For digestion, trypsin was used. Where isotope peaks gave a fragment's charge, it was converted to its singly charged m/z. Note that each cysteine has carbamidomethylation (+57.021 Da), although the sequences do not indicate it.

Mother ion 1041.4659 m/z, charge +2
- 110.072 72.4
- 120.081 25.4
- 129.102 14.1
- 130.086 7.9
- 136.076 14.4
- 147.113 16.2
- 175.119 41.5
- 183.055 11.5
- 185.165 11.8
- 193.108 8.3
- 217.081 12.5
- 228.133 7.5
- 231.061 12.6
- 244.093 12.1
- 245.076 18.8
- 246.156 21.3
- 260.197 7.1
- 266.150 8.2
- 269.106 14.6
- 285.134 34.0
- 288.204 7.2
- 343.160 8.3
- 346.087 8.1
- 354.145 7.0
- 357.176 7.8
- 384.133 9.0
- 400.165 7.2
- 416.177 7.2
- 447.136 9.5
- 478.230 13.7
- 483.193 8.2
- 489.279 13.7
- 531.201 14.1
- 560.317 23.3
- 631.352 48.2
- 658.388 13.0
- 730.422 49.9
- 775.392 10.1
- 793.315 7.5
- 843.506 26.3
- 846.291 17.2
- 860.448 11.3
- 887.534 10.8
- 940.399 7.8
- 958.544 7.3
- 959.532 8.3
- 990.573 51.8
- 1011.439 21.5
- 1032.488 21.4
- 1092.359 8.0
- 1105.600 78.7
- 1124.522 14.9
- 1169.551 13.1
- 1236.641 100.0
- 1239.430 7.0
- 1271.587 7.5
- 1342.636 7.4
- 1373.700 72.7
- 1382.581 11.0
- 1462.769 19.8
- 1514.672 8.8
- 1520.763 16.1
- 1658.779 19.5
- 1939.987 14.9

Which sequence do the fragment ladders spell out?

With m/z 1041.4659 and charge 2+, the precursor has a neutral mass of 2080.917 Da.

Start at 19.018 (water plus a proton) and follow the y series from the C-terminus:
y1 175.119: +156.101 = R
y2 288.204: +113.085 = L/I
y4 489.279: +201.075 = possibly N + S (order not shown)
y5 560.317: +71.038 = A
y6 631.352: +71.035 = A
y7 730.422: +99.070 = V
y8 843.506: +113.084 = L/I
y9 990.573: +147.067 = F
y10 1105.600: +115.027 = D
y11 1236.641: +131.041 = M
y12 1373.700: +137.059 = H
y13 1520.763: +147.063 = F
From the last y ion up to MH+: 561.16 = a stretch of undetermined residues

b ladder, read from the N-terminal end, beginning with a proton (1.007):
b2 231.061: +230.054 = perhaps D + D
b3 346.087: +115.026 = D
b4 447.136: +101.049 = T
b(n) 846.291: +399.155 = a stretch of undetermined residues
b(n) 1092.359: +246.068 = possibly D + M (order not shown)
b(n) 1239.430: +147.071 = F

Across the two ladders, b 447.136 to the complement of y 1520.763: 115.03 = perhaps D

Reading, N- to C-terminus: {230.054}DT{115.03}FHMDFLVAA{201.075}LR (unresolved stretches are given as masses). Leu and Ile weigh the same, so both are written L.

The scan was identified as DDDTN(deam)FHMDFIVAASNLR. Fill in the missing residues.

The gap of 230.054 is DD, calculated 230.054.
The gap of 115.03 is N(deam), calculated 115.027.
The gap of 201.075 is SN, calculated 201.075.
The peptide's calculated mass is 2080.916 Da.

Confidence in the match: almost certain
Ion assignments: 1236.641 (y11), 1105.600 (y10), 1373.700 (y12), 110.072 (immonium H), 990.573 (y9), 730.422 (y7), 631.352 (y6), 175.119 (y1), 285.134 (internal FH), 843.506 (y8), 120.081 (immonium F), 560.317 (y5), 846.291 (b7), 1520.763 (y13), 269.106 (internal HM), 531.201 (internal N(deam)FHM), 489.279 (y4), 231.061 (b2), 217.081 (internal DT), 447.136 (b4), 384.133 (internal HMD), 346.087 (b3), 1092.359 (b9), 228.133 (internal NL), 288.204 (y2), 416.177 (internal FHM), 1239.430 (b10)